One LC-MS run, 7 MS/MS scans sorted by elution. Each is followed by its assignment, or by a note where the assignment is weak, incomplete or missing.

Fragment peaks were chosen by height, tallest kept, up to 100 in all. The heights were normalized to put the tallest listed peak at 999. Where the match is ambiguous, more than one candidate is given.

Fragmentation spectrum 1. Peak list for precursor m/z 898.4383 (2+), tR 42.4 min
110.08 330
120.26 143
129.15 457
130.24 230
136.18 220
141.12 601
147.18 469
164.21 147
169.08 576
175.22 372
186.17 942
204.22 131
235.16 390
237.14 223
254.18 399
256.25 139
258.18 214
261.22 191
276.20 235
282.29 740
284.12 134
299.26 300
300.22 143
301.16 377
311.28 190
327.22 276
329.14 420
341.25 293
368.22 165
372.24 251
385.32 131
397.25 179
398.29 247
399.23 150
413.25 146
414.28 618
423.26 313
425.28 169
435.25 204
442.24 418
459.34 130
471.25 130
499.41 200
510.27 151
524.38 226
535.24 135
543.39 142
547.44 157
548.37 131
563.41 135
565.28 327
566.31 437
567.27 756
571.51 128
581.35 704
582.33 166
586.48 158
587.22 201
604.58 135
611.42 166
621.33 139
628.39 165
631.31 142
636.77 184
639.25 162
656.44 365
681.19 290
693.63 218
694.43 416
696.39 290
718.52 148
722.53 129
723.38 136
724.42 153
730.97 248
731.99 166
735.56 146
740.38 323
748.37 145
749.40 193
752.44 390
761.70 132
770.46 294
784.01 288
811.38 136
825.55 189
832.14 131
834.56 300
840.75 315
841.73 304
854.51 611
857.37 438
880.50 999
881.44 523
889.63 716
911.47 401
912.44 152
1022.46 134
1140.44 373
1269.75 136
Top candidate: LK(+57.02)DLETQSQDGTFEK - moderate, 70% / anything else - very low, 30%
Measured neutral mass: 1794.862 Da
Annotation: 120.26 immonium F; 129.15 y1-H2O; 147.18 y1; 258.18 y2-H2O; 276.20 y2; 299.26 b2; 397.25 b3-NH3; 414.28 b3; 423.26 y3; 499.41 a4; 510.27 b4-NH3; 524.38 y4; 581.35 y5; 582.33 y5 isotope; 628.39 a5; 656.44 b5; 696.39 y6; 749.40 y13++; 889.63 p-H2O++; 911.47 y8; 912.44 y8 isotope; 1022.46 y9-NH3; 1140.44 y10; 1269.75 y11

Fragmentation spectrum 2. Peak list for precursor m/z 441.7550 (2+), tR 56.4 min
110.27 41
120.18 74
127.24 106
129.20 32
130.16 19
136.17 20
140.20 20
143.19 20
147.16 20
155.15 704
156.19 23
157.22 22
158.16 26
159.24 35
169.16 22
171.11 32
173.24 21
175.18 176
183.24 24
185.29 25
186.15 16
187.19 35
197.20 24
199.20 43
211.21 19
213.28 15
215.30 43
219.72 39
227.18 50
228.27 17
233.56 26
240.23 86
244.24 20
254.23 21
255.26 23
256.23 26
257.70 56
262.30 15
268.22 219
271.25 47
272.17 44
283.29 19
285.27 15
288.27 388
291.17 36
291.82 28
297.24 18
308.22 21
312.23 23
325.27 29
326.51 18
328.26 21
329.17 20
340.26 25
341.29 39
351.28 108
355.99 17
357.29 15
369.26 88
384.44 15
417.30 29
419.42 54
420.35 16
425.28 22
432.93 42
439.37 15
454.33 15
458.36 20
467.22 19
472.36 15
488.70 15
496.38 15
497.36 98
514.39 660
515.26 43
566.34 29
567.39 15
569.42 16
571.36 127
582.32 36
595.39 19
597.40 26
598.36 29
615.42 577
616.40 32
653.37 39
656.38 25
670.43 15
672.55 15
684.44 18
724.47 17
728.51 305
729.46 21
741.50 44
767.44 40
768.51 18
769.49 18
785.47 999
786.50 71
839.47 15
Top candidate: PGITPELR - very high, 99%
Mods: none; Theoretical neutral mass: 881.4971 Da; Precursor mass error: -1.8 ppm; Intensity explained: 70%; Bonds covered: 7 of 7; Measured neutral mass: 881.495 Da; Termini: one end was not made by the enzyme; Stretches of unproven order: none
Annotation: 127.24 a2; 155.15 b2; 158.16 y1-NH3; 175.18 y1; 240.23 a3; 268.22 b3; 271.25 y2-NH3; 288.27 y2; 341.29 a4; 351.28 b4-H2O; 369.26 b4; 417.30 y3; 497.36 y4-NH3; 514.39 y4; 515.26 y4 isotope; 597.40 y5-H2O; 598.36 y5-NH3; 615.42 y5; 616.40 y5 isotope; 728.51 y6; 729.46 y6 isotope; 785.47 y7; 786.50 y7 isotope

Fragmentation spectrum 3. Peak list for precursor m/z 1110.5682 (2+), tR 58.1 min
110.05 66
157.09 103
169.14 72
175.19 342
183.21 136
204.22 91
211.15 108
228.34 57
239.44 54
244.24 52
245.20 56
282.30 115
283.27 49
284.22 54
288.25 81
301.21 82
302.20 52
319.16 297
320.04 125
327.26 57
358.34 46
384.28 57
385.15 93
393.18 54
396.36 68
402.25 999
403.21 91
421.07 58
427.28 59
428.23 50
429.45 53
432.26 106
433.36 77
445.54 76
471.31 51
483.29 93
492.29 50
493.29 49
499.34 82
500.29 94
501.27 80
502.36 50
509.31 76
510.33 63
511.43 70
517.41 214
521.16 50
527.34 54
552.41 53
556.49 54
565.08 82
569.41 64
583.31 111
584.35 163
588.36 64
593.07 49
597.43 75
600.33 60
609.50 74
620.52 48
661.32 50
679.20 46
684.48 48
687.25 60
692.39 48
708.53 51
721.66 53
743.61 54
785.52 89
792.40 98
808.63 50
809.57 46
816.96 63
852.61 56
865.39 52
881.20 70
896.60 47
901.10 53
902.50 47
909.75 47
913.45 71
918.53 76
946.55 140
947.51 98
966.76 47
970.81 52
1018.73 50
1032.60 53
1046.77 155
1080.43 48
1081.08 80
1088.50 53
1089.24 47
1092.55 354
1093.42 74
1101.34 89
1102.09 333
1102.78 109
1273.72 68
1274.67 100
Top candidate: RVFAYATHPIFSGNAAN(+0.98)NLR - very high, 98%
Mods: deamidation on N17; Theoretical neutral mass: 2219.1236 Da; Precursor mass error: -0.8 ppm; Intensity explained: 31%; Bonds covered: 8 of 19; Measured neutral mass: 2219.122 Da; Stretches of unproven order: V2-A6, T7-H8, P9-A15
Annotation: 110.05 immonium H; 157.09 y1-H2O; 175.19 y1; 288.25 y2; 384.28 y3-H2O; 385.15 b3-H2O or y3-NH3; 402.25 y3; 499.34 y4-H2O; 500.29 y4-NH3; 517.41 y4; 588.36 y5; 708.53 b6; 792.40 b7-NH3; 918.53 a8; 946.55 b8; 947.51 b8 isotope; 1032.60 y19++; 1274.67 y12

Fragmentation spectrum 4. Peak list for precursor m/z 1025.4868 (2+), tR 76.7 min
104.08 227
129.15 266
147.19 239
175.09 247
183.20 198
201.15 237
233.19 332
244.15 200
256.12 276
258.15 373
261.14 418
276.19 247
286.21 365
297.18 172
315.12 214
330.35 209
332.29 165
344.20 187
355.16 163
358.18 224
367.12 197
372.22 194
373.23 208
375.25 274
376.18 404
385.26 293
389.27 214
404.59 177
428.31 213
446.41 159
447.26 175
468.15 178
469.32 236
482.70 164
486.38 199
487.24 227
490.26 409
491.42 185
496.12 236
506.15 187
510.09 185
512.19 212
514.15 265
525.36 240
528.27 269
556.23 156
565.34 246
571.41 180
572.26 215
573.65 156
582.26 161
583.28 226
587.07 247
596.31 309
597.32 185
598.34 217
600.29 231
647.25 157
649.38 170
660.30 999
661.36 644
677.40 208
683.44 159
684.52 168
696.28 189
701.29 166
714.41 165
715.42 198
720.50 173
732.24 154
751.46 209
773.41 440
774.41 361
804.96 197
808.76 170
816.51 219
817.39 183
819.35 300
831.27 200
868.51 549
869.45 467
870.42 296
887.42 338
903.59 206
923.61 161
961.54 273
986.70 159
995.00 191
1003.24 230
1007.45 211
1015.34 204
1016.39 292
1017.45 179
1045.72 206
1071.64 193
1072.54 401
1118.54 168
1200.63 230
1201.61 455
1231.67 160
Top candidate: MEDGTESVEGQIIGLDVEK picked at isotope +1 - very high, 98%
Mods: none; Theoretical neutral mass: 2047.9620 Da; Intensity explained: 25%; Bonds covered: 10 of 18; Measured neutral mass: 2048.959 Da (M+1 peak); Stretches of unproven order: M1-E2, G4-V8, G10-I12, G14-L15
Annotation: 129.15 y1-H2O; 147.19 y1; 233.19 a2; 258.15 y2-H2O; 261.14 b2; 276.19 y2; 358.18 y3-NH3 or b3-H2O; 375.25 y3; 376.18 b3; 490.26 y4; 506.15 a5; 660.30 y6; 732.24 b7-H2O; 773.41 y7; 831.27 b8-H2O; 868.51 y8-H2O; 1071.64 y10; 1200.63 y11

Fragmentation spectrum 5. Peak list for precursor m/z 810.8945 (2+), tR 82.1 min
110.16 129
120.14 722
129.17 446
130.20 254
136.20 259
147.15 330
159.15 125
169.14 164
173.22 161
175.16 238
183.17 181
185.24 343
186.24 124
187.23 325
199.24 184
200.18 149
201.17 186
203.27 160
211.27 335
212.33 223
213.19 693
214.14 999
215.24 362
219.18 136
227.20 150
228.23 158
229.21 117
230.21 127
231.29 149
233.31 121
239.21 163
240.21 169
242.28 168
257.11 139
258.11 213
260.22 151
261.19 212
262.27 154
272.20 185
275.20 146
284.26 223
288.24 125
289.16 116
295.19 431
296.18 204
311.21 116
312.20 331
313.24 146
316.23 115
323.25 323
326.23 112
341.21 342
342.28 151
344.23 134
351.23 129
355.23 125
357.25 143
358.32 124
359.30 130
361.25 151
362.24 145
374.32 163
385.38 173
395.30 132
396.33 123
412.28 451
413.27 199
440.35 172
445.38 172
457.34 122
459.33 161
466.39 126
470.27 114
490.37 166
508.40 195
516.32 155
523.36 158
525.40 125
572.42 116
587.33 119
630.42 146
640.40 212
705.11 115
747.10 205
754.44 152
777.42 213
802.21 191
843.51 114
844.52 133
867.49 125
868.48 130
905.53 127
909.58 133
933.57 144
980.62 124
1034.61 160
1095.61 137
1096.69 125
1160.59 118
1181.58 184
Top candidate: FM(+15.99)LDTNTC(+57.02)IFTIK picked at isotope +1 - moderate, 70% / anything else - very low, 30%
Measured neutral mass: 1619.774 Da (M+1 peak)
Annotation: 129.17 y1-H2O; 147.15 y1; 242.28 y2-H2O; 260.22 y2; 295.19 b2; 344.23 y3-NH3; 361.25 y3; 508.40 y4; 523.36 b4

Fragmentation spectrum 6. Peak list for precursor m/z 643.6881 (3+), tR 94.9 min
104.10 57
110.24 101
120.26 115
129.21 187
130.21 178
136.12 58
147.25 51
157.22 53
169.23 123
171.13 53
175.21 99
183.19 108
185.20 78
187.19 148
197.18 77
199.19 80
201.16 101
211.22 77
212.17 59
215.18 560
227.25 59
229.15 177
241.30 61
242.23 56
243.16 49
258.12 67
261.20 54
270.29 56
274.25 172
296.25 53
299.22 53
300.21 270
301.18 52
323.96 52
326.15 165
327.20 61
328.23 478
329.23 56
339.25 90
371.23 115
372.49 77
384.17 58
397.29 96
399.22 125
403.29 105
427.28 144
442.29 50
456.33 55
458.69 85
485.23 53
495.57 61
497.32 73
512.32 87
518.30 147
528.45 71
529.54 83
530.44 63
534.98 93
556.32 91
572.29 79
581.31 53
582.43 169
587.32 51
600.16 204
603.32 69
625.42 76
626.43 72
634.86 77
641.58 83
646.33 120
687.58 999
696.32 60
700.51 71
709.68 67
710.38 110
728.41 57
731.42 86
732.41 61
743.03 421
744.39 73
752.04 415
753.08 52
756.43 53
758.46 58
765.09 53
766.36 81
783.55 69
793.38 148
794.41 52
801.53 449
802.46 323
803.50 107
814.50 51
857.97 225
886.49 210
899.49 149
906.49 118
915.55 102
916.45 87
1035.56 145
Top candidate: (+26.02)-MGLVEPLKELFKDEVR - high, 85% / anything else - very low, 15%
Mods: an acetaldehyde adduct on the N-terminus; Theoretical neutral mass: 1928.0441 Da; Precursor mass error: -0.9 ppm; Intensity explained: 52%; Bonds covered: 14 of 15; Measured neutral mass: 1928.042 Da; Stretches of unproven order: P6-L7
Annotation: 104.10 immonium M; 120.26 immonium F; 175.21 y1; 187.19 a2; 197.18 b2-H2O; 215.18 b2; 274.25 y2; 300.21 a3; 328.23 b3; 397.29 y6++; 403.29 y3; 427.28 b4; 458.69 y11+++; 512.32 b9++; 518.30 y4; 534.98 y13+++; 556.32 b5; 582.43 y9++; 646.33 y5; 687.58 y11++; 743.03 y12-H2O++; 752.04 y12++; 766.36 b7; 793.38 y6; 794.41 y6 isotope; 801.53 y13++; 857.97 y14++; 886.49 y15++; 906.49 y7; 1035.56 y8

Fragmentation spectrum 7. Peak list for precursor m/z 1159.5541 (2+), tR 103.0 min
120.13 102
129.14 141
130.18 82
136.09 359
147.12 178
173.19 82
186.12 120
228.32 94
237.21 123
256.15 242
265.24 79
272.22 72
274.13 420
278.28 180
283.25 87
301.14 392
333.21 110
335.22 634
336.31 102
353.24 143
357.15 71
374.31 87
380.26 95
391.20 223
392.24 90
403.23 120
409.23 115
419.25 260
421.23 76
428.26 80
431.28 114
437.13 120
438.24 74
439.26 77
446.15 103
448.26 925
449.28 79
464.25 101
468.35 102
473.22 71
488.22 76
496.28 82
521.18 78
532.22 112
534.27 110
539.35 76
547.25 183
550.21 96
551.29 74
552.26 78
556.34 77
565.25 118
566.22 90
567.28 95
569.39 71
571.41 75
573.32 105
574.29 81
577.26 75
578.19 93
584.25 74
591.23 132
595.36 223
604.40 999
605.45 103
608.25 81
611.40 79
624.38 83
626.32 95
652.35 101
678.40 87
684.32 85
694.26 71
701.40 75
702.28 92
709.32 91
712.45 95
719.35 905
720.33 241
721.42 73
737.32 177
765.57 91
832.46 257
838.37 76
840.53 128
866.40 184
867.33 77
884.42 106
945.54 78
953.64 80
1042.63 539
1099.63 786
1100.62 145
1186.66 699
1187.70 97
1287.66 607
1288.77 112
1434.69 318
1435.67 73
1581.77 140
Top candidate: GDTYN(+0.98)GQFFTSGPLIDGVLGMK - moderate, 70% / GDTYNGQ(+0.98)FFTSGPLIDGVLGMK - very low, 30%
The peaks do not settle the modification site.
Measured neutral mass: 2317.094 Da
Annotation (top candidate): 120.13 immonium F; 129.14 y1-H2O; 136.09 immonium Y; 147.12 y1; 173.19 b2; 256.15 b3-H2O; 274.13 b3; 278.28 y2; 335.22 y3; 409.23 a4; 419.25 b4-H2O; 431.28 y4-NH3; 437.13 b4; 448.26 y4; 449.28 y4 isotope; 534.27 b5-H2O; 547.25 y5; 552.26 b5; 591.23 b6-H2O; 604.40 y6; 605.45 y6 isotope; 701.40 y7-H2O; 709.32 a7; 719.35 y7; 737.32 b7; 832.46 y8; 866.40 b8-H2O; 884.42 b8; 945.54 y9; 1042.63 y10; 1099.63 y11; 1100.62 y11 isotope; 1186.66 y12; 1187.70 y12 isotope; 1287.66 y13; 1288.77 y13 isotope; 1434.69 y14; 1435.67 y14 isotope; 1581.77 y15 or b15-H2O

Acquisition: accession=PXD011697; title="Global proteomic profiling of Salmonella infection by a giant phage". Conditions of this sample: organism: Salmonella enterica serovar Typhimurium; material: cells; medium: M9CA medium with glucose. Proteins were cut into peptides with trypsin. Measurements were performed with Orbitrap Fusion Lumos as the instrument. The fragment scans are low resolution (about ±0.5 m/z).